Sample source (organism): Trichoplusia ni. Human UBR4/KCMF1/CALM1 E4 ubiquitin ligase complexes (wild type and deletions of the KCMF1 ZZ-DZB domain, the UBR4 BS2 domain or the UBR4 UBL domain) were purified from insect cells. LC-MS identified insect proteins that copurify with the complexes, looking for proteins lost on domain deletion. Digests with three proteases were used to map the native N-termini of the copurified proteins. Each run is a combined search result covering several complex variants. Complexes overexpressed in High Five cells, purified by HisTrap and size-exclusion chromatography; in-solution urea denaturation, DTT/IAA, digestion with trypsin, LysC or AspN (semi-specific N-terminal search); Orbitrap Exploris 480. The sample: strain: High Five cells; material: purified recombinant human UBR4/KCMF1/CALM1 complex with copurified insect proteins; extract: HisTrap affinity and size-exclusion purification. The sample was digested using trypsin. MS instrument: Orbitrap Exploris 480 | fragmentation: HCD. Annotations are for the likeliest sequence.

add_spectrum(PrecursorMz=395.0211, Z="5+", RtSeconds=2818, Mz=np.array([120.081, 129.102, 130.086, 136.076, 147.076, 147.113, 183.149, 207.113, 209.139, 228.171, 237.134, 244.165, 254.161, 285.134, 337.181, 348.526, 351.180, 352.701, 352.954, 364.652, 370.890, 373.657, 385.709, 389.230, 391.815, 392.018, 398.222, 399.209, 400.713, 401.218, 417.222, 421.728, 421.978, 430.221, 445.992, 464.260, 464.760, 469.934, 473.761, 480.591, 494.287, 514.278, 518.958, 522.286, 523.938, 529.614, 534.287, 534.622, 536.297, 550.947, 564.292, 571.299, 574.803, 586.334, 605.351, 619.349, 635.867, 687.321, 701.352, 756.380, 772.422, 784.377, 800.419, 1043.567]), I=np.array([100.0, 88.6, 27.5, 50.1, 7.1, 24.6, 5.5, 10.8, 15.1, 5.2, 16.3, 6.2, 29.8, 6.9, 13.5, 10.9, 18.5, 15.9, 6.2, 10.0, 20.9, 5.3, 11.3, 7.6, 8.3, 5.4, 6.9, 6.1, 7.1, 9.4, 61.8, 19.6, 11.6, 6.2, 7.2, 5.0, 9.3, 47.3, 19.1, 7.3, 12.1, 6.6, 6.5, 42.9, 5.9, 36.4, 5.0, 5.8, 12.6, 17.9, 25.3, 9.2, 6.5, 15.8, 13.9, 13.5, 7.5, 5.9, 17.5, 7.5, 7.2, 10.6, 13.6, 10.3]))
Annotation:
120.081  immonium F
129.102  y1-H2O
130.086  y1-NH3
136.076  immonium Y
147.113  y1
228.171  internal-VK
237.134  b2-NH3
254.161  b2
285.134  internal-FH
348.526  y8^3
351.180  b5^2
389.230  a3
399.209  b3-H2O
400.713  b6^2
417.222  b3
464.760  b7^2
469.934  y11^3
473.761  y7^2
518.958  y12^3
522.286  y8^2
536.297  a4
564.292  b4
571.299  b13^3
586.334  y9^2
635.867  y10^2
701.352  b5
772.422  a6
784.377  internal-PLERC[Carbamidomethyl]Q
800.419  b6
1043.567  y8
Best match: RPYFHVKPLERC[Carbamidomethyl]QLK 0.99
Elemental formula: C90H143N27O21S | Monoisotopic mass: 1970.0673 Da | Cleavages seen: 9 of 14 | Order not fixed by the main ion series: R1-P2, L9-Q13